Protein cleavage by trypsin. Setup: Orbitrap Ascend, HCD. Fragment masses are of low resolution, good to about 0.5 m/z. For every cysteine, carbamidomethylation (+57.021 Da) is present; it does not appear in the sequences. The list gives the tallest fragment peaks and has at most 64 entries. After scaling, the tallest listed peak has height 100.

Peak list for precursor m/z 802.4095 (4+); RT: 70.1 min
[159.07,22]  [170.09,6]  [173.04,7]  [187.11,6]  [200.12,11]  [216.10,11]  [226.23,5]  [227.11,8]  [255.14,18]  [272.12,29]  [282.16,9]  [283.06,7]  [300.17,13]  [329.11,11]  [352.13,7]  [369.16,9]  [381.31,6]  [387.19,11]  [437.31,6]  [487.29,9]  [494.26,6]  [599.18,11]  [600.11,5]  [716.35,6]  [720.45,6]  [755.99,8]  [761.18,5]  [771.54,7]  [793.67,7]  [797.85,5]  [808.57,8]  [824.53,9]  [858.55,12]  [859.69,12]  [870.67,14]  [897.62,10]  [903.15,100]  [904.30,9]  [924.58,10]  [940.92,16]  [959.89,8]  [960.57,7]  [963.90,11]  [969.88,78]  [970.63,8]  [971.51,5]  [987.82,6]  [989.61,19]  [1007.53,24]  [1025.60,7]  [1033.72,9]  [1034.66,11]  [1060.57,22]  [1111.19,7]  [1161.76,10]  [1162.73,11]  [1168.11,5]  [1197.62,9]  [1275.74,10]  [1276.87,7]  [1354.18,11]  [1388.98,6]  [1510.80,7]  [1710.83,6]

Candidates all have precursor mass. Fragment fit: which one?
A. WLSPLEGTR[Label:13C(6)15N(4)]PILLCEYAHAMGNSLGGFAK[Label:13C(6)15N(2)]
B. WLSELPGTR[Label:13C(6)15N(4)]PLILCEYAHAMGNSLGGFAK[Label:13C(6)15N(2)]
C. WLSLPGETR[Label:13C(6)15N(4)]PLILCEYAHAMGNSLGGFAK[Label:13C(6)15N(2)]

C
Matched b and y fragment ions: 21 for A, 22 for B and 24 for C.

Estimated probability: 99%
Fragment matches:
ion	m/z
y(2)	226.23
y(3)(2+)	187.11
y(5)	487.29
y(9)	858.55
y(10)	989.61
y(11)	1060.57
y(12)	1197.62
y(14)(2+)	716.35
y(25)(2+)	1354.18
y(25)(3+)	903.15
y(26)(3+)	940.92
y(28)(2+)	1510.80
y(28)(3+)	1007.53
b(2)	300.17
b(3)	387.19
b(2)-H2O	282.16
b(3)-H2O	369.16
a(2)	272.12
y(27)(3+) or b(16)(2+)	969.88
immonium W	159.07